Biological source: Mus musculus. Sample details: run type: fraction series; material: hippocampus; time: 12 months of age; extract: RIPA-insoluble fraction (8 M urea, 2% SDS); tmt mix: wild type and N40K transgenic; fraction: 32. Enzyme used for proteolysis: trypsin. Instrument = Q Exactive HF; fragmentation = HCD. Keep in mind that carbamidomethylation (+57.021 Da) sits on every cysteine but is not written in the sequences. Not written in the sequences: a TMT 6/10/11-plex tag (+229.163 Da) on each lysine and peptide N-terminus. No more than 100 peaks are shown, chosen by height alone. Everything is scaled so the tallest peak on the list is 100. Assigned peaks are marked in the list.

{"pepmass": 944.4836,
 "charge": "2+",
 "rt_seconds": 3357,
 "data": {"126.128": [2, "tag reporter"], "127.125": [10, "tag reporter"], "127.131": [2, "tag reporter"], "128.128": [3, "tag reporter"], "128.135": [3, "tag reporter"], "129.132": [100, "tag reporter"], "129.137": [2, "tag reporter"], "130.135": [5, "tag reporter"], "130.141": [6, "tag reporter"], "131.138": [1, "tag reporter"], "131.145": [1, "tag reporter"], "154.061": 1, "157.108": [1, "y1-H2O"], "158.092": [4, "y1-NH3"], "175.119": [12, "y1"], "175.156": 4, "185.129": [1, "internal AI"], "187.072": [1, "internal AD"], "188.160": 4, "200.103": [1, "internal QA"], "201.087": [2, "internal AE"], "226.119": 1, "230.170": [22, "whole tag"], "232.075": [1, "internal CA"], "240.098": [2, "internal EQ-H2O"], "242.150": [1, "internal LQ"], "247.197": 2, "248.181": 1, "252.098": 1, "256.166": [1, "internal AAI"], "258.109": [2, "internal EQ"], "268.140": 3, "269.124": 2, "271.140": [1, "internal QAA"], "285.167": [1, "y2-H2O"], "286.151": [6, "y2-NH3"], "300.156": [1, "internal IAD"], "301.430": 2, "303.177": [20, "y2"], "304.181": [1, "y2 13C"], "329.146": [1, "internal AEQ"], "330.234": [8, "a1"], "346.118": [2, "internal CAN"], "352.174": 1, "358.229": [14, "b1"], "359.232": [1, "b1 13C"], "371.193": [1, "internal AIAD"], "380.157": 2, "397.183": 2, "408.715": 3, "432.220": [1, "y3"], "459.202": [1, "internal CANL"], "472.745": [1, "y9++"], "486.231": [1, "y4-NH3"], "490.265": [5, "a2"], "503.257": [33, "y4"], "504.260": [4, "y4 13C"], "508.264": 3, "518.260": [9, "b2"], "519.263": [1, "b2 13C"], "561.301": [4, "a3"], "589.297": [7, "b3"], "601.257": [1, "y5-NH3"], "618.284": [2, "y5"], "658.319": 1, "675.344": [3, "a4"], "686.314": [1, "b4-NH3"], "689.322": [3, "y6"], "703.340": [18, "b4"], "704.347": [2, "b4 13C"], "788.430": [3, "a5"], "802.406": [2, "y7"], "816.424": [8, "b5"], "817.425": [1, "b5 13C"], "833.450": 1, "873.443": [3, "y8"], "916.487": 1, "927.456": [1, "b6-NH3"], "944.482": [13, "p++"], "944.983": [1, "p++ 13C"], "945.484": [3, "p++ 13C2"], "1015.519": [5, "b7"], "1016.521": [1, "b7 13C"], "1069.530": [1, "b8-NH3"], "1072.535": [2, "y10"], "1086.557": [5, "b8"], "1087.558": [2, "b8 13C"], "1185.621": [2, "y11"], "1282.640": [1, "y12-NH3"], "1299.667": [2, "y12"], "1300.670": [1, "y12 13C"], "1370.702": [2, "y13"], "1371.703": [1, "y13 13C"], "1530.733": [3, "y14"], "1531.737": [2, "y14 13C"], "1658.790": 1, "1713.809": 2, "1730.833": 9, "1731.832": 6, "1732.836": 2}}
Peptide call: QCANLQAAIADAEQR 99%
Modifications: only the fixed ones
Molecular formula: C74[13C]4H131N24[15N]O27S
Share of listed intensity explained: 88%
Backbone bonds with an ion: 14 of 14
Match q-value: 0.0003
Measured neutral mass: 1886.953 Da
Residues whose order the peaks leave open: none